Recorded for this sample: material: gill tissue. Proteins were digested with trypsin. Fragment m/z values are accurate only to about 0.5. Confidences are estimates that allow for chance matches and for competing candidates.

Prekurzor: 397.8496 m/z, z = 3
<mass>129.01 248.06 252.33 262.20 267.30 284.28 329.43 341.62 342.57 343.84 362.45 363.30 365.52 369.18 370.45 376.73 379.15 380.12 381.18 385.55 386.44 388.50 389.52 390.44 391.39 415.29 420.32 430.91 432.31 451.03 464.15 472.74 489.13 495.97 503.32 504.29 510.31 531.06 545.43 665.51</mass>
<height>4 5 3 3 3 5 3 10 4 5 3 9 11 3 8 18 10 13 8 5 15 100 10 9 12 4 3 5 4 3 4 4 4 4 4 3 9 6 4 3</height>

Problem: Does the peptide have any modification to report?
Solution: Yes, this peptide carries oxidation on M4.

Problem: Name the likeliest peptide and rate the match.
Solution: {"KYQM(ox)DFDTK": 0.99}

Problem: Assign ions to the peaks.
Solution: 248.06 y2; 284.28 b4(2+); 341.62 b5(2+); 363.30 y3; 415.29 b6(2+); 420.32 b3; 472.74 b7(2+); 510.31 y4

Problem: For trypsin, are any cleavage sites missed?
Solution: Yes; the enzyme missed 1, after K1.

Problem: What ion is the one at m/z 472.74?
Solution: m/z 472.74 is assigned as b7(2+), that is, the first 7 residues (KYQMDFD), charge 2+.